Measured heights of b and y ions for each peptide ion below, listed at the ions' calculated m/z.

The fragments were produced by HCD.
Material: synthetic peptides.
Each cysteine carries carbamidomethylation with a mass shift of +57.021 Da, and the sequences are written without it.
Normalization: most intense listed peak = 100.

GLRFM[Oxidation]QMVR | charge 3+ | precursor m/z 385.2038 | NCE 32
164.111=5.0 [b3++], 171.113=13.0 [b2], 175.119=100.0 [y1], 203.118=10.0 [y3++], 274.187=76.0 [y2], 311.163=5.0 [b5++], 327.214=50.0 [b3], 405.228=69.0 [y3], 474.282=19.0 [b4], 492.249=24.0 [y7++]
533.286=36.0 [y4], 621.318=12.0 [b5], 680.322=2.0 [y5], 749.376=6.0 [b6]

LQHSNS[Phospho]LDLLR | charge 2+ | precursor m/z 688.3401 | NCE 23
175.119=8.0 [y1], 242.150=12.0 [b2], 288.203=4.0 [y2], 379.209=13.0 [b3], 401.287=11.0 [y3], 466.241=5.0 [b4], 516.314=4.0 [y4], 567.769=100.0 [y9++], 629.398=7.0 [y5], 631.798=7.0 [y10++]
796.396=4.0 [y6], 910.439=4.0 [y7], 975.393=7.0 [b8], 997.471=17.0 [y8], 1088.477=4.0 [b9], 1134.530=19.0 [y9], 1201.561=5.0 [b10]

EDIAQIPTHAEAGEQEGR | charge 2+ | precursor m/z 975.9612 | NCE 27
175.119=1.0 [y1], 232.140=4.0 [y2], 245.077=4.0 [b2], 358.161=9.0 [b3], 429.198=9.0 [b4], 489.242=3.0 [y4], 542.244=1.0 [y10++], 557.257=29.0 [b5], 641.295=16.0 [y12++], 670.341=20.0 [b6]
675.306=3.0 [y6], 697.837=8.0 [y13++], 746.343=6.0 [y7], 761.866=3.0 [y14++], 797.384=7.0 [y15++], 853.926=14.0 [y16++], 868.441=1.0 [b8], 875.385=5.0 [y8], 911.440=1.0 [y17++], 946.422=11.0 [y9]
1005.500=2.0 [b9], 1076.537=3.0 [b10], 1083.481=5.0 [y10], 1184.529=3.0 [y11], 1205.580=2.0 [b11], 1281.582=100.0 [y12], 1394.666=8.0 [y13], 1522.724=2.0 [y14], 1593.762=1.0 [y15]

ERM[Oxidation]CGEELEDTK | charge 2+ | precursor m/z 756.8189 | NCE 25
147.113=17.0 [y1], 248.160=100.0 [y2], 363.187=16.0 [y3], 492.230=8.0 [y4], 605.314=11.0 [y5], 683.766=9.0 [b11++], 692.298=41.0 [y11++], 908.324=10.0 [b7], 1021.408=9.0 [b8], 1150.450=13.0 [b9]
1265.477=77.0 [b10], 1366.525=11.0 [b11]

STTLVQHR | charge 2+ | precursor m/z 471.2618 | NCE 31
175.119=44.0 [y1], 189.087=26.0 [b2], 270.156=4.0 [y4++], 290.135=5.0 [b3], 312.178=27.0 [y2], 326.698=14.0 [y5++], 377.222=40.0 [y6++], 403.219=6.0 [b4], 427.746=13.0 [y7++], 440.236=71.0 [y3]
539.305=100.0 [y4], 652.389=58.0 [y5], 753.437=76.0 [y6]

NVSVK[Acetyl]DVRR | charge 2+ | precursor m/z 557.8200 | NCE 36
175.119=100.0 [y1], 214.119=82.0 [b2], 273.161=3.0 [y4++], 301.151=24.0 [b3], 331.220=3.0 [y2], 358.214=13.0 [y5++], 400.219=2.0 [b4], 407.748=16.0 [y6++], 430.288=52.0 [y3], 451.264=82.0 [y7++]
500.799=37.0 [y8++], 545.315=18.0 [y4], 685.352=6.0 [b6], 715.421=23.0 [y5], 814.489=12.0 [y6], 901.521=57.0 [y7], 940.521=26.0 [b8]

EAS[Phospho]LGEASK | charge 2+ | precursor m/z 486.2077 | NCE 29
147.113=10.0 [y1], 201.087=2.0 [b2], 234.145=14.0 [y2], 305.182=18.0 [y3], 368.085=2.0 [b3], 434.225=8.0 [y4], 491.246=100.0 [y5], 604.330=9.0 [y6], 771.328=5.0 [y7]

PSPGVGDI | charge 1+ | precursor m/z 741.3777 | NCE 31
185.092=4.0 [b2], 247.129=2.0 [y2], 304.150=2.0 [y3], 339.166=6.0 [b4], 403.219=3.0 [y4], 438.235=8.0 [b5], 460.240=3.0 [y5], 495.256=1.0 [b6], 557.293=100.0 [y6], 610.283=4.0 [b7]
644.325=8.0 [y7]

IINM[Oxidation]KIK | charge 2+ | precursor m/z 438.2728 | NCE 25
147.113=14.0 [y1], 227.175=28.0 [b2], 260.197=2.0 [y2], 308.678=7.0 [b5++], 325.189=9.0 [y5++], 341.218=4.0 [b3], 381.731=24.0 [y6++], 388.292=2.0 [y3], 535.327=5.0 [y4], 616.349=12.0 [b5]
649.370=100.0 [y5], 729.433=8.0 [b6], 762.454=29.0 [y6]

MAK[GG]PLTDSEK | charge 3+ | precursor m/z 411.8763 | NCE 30
147.113=73.0 [y1], 203.085=18.0 [b2], 223.115=4.0 [b3++], 271.641=2.0 [b4++], 276.155=9.0 [y2], 290.135=3.0 [y5++], 328.183=3.0 [b5++], 363.187=46.0 [y3], 378.707=2.0 [b6++], 395.203=21.0 [y7++]
478.214=52.0 [y4], 516.272=12.0 [y8++], 579.262=100.0 [y5], 655.360=10.0 [b5], 692.346=25.0 [y6], 789.399=71.0 [y7]

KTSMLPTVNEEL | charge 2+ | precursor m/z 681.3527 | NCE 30
132.102=29.0 [y1], 230.150=5.0 [b2], 261.145=11.0 [y2], 317.182=3.0 [b3], 380.207=2.0 [b7++], 390.187=4.0 [y3], 429.741=1.0 [b8++], 448.222=14.0 [b4], 486.763=4.0 [b9++], 504.230=7.0 [y4]
551.284=24.0 [b10++], 561.307=100.0 [b5], 603.298=3.0 [y5], 615.805=4.0 [b11++], 658.359=6.0 [b6], 704.346=1.0 [y6], 759.407=18.0 [b7], 801.399=45.0 [y7], 858.475=41.0 [b8], 914.483=5.0 [y8]
972.518=22.0 [b9], 1101.561=29.0 [b10], 1230.604=8.0 [b11]

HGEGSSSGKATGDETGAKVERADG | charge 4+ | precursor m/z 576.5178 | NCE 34
191.066=2.0 [y2], 195.088=28.0 [b2], 323.661=2.0 [y6++], 324.130=8.0 [b3], 381.152=6.0 [b4], 387.709=19.0 [y7++], 418.204=11.0 [y4], 423.227=7.0 [y8++], 449.704=31.0 [b10++], 451.738=11.0 [y9++]
468.184=12.0 [b5], 500.228=5.0 [b11++], 502.262=50.0 [y10++], 528.739=5.0 [b12++], 535.601=7.0 [y16+++], 547.247=38.0 [y5], 554.608=8.0 [y17+++], 555.216=12.0 [b6], 566.783=22.0 [y11++], 583.618=6.0 [y18+++]
586.252=33.0 [b13++], 641.640=3.0 [y20+++], 642.248=17.0 [b7], 646.315=87.0 [y6], 650.774=17.0 [b14++], 652.807=44.0 [y13++], 660.647=11.0 [y21+++], 699.269=40.0 [b8], 703.331=78.0 [y14++], 703.661=7.0 [y22+++]
722.668=45.0 [y23+++], 738.850=100.0 [y15++], 765.327=7.0 [b17++], 774.410=37.0 [y7], 802.897=10.0 [y16++], 827.364=9.0 [b9], 831.408=11.0 [y17++], 845.448=12.0 [y8], 874.924=6.0 [y18++], 898.401=3.0 [b10]
902.469=32.0 [y9], 1003.517=12.0 [y10], 1132.559=5.0 [y11]